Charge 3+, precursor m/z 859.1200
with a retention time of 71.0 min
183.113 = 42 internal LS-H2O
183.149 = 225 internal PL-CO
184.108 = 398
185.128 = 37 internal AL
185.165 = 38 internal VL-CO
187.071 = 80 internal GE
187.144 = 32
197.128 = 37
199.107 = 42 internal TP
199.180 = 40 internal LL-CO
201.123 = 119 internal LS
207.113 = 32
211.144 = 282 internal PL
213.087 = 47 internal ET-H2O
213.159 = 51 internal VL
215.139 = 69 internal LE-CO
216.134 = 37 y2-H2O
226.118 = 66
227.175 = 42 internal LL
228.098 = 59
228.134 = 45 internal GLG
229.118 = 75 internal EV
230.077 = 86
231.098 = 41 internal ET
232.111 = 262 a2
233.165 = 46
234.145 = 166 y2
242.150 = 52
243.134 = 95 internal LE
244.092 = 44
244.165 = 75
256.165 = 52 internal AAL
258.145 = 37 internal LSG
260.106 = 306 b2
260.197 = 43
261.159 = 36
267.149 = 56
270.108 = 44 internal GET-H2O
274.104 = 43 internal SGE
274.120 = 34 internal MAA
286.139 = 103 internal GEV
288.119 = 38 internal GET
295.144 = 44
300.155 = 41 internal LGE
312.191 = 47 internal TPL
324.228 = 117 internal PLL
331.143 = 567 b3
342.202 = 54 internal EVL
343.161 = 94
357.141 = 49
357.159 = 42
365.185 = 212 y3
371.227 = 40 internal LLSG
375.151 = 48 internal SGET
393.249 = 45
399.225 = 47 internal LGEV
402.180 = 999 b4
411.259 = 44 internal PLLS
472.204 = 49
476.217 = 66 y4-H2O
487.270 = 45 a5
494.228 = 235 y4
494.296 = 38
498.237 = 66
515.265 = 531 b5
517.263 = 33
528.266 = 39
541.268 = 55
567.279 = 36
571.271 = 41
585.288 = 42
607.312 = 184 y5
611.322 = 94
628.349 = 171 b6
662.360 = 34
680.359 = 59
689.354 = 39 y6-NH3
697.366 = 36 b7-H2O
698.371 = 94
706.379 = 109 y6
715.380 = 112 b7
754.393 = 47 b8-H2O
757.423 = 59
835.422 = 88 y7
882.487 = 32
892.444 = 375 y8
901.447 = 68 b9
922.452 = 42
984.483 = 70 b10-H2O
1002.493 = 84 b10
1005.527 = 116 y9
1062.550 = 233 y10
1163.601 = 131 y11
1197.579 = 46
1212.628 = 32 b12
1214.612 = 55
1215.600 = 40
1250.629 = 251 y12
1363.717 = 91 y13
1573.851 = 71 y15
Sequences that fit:
#1 [+57.0215]-AMAALLSGETPLLSTGLGEVLEMSK (75%)
Neutral mass: 2574.338 Da

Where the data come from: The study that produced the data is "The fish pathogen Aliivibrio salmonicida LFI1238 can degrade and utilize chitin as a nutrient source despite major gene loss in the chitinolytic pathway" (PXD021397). Taxonomy: Aliivibrio salmonicida LFI1238. Protein cleavage by trypsin. Which instrument and fragmentation? Q Exactive and HCD.